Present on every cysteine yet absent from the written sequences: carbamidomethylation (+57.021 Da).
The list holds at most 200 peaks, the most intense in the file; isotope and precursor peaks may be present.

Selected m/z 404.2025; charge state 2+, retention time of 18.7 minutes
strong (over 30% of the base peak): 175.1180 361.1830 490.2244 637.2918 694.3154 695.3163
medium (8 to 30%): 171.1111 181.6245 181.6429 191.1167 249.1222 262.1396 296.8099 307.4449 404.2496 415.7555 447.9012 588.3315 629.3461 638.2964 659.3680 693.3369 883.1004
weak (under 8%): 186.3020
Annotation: y1 +R = 175.1180, y3 +AD = 361.1830, y4 +E = 490.2244, y5 +F = 637.2918, y6 +G = 694.3154, b2 +LG = 171.1111, y5 isotope = 638.2964, y6 isotope = 695.3163
Potential peptides:
  LGFEADR (99%)
Molecular formula: C35H54N10O12
Mass error: -2.3 ppm
Share of listed intensity explained: 61%
Backbone bonds with an ion: 5 of 6
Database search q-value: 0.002
Species: Saccharomyces cerevisiae

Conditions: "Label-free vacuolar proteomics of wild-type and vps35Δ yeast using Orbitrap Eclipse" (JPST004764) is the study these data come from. Sample origin: Saccharomyces cerevisiae. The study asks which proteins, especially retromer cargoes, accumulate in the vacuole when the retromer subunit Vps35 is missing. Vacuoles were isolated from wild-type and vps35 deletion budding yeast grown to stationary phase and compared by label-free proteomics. Sample details: strain: BY4741; material: isolated vacuoles; genotype: wild type; time: stationary phase. The protease here was trypsin. MS/MS on Orbitrap Eclipse, fragmentation by HCD.